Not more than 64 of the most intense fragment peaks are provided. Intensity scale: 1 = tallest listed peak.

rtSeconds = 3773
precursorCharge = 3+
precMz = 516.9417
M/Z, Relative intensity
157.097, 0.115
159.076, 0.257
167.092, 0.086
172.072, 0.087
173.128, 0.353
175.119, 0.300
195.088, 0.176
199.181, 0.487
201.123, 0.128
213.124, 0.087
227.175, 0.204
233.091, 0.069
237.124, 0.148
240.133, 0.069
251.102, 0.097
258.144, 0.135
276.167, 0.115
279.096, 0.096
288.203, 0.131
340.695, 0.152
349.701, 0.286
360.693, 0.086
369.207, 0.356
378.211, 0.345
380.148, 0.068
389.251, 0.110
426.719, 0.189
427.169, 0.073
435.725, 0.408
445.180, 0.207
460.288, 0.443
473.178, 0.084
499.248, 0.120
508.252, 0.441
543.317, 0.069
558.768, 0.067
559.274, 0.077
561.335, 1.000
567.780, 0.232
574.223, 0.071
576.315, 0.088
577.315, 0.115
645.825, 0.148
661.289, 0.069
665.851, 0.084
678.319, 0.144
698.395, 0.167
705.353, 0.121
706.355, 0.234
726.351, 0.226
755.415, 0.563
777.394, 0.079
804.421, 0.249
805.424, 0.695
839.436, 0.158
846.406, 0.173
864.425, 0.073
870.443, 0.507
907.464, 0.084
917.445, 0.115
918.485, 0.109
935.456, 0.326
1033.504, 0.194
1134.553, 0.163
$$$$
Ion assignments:
y1 +R: 175.119
y6: 726.351
y7 +L: 839.436
b2 +TV: 201.123
y12-H2O++: 665.851
a2: 173.128
Putative IDs:
#1 TVQPNGLLGEEHVR (probable)
Modified residues: none; Elemental formula: C66H109N21O22; Precursor mass error: -1.5 ppm; Matched intensity: 10%; Cleavages seen: 4 of 13; Species: Mus musculus; Order not shown by the fragments: T1-V2, Q3-L7, G9-V13

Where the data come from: The analysed material came from Mus musculus. The proteins had been digested by trypsin. How were the spectra acquired? On Orbitrap Exploris 480, using HCD.